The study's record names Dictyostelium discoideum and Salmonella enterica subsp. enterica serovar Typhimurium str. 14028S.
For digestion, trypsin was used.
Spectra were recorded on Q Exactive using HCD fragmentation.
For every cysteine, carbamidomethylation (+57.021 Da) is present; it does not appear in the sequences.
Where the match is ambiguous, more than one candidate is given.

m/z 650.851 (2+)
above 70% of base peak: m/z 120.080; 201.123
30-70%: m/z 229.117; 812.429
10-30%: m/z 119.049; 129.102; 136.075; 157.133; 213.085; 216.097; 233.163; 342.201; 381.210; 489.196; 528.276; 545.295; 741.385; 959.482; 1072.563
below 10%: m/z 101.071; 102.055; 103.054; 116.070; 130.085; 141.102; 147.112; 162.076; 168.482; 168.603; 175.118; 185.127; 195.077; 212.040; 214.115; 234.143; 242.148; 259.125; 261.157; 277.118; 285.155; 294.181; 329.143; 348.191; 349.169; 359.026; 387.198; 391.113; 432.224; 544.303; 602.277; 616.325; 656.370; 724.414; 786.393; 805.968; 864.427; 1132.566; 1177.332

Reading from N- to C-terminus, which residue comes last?
K, that is, lysine.

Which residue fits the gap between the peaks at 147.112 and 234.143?
A gap of 87.031 fits serine (S), residue mass 87.032.

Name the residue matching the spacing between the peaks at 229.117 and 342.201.
A gap of 113.084 fits leucine or isoleucine (L/I), residue mass 113.084.

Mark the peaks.
y(1)+	147.11
y(2)+	234.14
y(3)+	381.21
y(4)+	528.28
y(6)+	741.39
y(7)+	812.43
y(8)+	959.48
y(9)+	1072.56
b(2)+	229.12
b(3)+	342.20
y(1)-H2O+	129.10
y(1)-NH3+	130.09
a(2)+	201.12
NV internal	214.12
LF-CO internal	233.16
LF internal	261.16
ANV internal	285.16
FANV internal	432.22
immonium F	120.08

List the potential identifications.
DILFANVFFSK
Conf.: 99%

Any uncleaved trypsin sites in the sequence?
No missed cleavages.

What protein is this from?
EngB-type G domain-containing protein (DDB_G0268824, Q55EM7, Dictyostelium discoideum), residues 202 to 212.